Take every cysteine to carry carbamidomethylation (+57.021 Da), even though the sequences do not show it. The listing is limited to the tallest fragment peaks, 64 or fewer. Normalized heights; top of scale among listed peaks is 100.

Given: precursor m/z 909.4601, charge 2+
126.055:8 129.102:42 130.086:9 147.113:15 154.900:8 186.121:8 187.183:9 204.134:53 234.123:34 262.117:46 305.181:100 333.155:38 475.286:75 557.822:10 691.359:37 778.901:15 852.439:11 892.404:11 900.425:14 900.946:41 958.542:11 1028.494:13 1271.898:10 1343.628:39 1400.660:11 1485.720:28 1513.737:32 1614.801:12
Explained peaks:
ion	m/z
y(1) +K	147.11
y(2) +G	204.13
y(3) +T	305.18
y(5) +GI	475.29
y(7) +TD	691.36
y(11)²⁺	557.82
y(16)²⁺	778.90
y(17)²⁺ +F	852.44
b(2) +NF	262.12
b(3) +A	333.16
b(10)	1028.49
b(13) +VTD	1343.63
b(14) +G	1400.66
b(15) +I	1513.74
b(16) +T	1614.80
y(1)-H2O	129.10
y(1)-NH3	130.09
a(2)	234.12
precursor-NH3²⁺	900.95
First choice: NFAANADRPAVTDGITGK [99%]
Monoisotopic mass: 1816.9068 Da
Intensity explained: 86%
Residues the ladder does not order: A4-D7, R8-A10, T12-D13

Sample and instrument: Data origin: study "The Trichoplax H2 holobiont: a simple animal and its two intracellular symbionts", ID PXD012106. Source species: Trichoplax sp. H2. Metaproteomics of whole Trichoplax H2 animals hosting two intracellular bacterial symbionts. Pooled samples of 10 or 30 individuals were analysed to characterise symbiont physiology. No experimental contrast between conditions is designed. Conditions of this sample: material: whole animals. For digestion, trypsin was used. MS instrument: Q Exactive | fragmentation: HCD.